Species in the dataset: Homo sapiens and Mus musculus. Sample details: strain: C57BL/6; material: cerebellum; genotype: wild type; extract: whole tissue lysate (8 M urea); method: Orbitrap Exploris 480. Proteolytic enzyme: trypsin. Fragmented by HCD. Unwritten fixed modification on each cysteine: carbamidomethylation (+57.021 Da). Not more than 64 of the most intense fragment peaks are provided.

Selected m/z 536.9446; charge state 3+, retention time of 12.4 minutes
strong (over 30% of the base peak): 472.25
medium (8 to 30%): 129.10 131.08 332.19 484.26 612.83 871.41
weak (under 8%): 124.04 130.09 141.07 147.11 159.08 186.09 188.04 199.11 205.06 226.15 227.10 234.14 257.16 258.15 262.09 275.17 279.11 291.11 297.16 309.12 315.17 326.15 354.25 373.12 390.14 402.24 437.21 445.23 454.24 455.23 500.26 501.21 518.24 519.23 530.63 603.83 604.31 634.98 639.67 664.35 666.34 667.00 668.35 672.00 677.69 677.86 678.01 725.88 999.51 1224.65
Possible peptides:
1) SAPEPKKPEENPASK	99%
Mods: none
Theoretical neutral mass: 1607.8155 Da
Share of listed intensity explained: 32%
Backbone bonds with an ion: 7 of 14
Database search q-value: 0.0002
Measured neutral mass: 1607.812 Da
Residues whose order the peaks leave open: S1-A2, P3-E4, P5-K6, P8-N11, P12-A13
Ion assignments: 129.10 = y1-H2O; 130.09 = y1-NH3; 131.08 = a2; 141.07 = b2-H2O; 147.11 = y1; 159.08 = b2; 234.14 = y2; 297.16 = b6-NH3 2+; 354.25 = PKK internal; 402.24 = y4; 484.26 = y13 3+; 500.26 = y9 2+; 603.83 = y11-H2O 2+; 604.31 = b11 2+; 612.83 = y11 2+; 668.35 = y12-H2O 2+; 725.88 = y13 2+; 871.41 = y8; 999.51 = y9; 1224.65 = y11